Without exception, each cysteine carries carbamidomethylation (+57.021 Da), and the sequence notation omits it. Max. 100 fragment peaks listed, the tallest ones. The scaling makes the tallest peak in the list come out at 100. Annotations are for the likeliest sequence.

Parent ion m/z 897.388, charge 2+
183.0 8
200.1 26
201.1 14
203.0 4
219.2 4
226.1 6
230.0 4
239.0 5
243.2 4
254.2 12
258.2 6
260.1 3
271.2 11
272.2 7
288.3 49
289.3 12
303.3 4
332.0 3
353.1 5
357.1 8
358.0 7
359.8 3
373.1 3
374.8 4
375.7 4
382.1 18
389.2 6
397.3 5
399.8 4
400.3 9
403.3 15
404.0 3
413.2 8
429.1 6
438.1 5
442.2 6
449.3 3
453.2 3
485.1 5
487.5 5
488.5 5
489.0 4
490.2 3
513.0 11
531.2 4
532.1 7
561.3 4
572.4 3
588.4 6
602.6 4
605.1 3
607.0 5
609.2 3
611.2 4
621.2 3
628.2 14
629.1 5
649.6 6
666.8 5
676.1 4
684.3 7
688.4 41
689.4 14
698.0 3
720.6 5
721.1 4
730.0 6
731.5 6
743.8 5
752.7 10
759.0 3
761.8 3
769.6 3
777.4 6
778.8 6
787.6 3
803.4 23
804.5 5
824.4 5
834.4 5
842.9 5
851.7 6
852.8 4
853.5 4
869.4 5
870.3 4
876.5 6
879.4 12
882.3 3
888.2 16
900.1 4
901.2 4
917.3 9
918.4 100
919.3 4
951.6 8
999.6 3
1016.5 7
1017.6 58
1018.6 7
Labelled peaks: 201.1 b2, 254.2 b3-H2O, 271.2 y2-NH3, 288.3 y2, 382.1 b4-H2O, 400.3 b4, 403.3 y3, 531.2 b5, 628.2 b6-H2O, 629.1 b6-H2O iso1, 688.4 y6, 689.4 y6 iso1, 777.4 b7, 803.4 y7, 804.5 y7 iso1, 888.2 precursor-H2O^2, 918.4 y8, 919.3 y8 iso1, 1017.6 y9, 1018.6 y9 iso1
First choice: EAAQMDMVN[Deamidated]DGVEDLR [strong, 90%]
Mods: deamidation on N9; Calculated monoisotopic mass: 1792.7608 Da; Taxon: Mus musculus; Observed mass: 1792.761 Da

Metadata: The material is from Mus musculus. The sample: material: oncogene-expressing (E1A, HRas G12V) mouse embryonic fibroblasts; genotype: Rnf144b knockdown (shRNA); medium: DMEM with 10% FBS. The digesting enzyme was trypsin. Instrument = Orbitrap Eclipse; fragmentation = HCD. Fragment masses are of low resolution, good to about 0.5 m/z.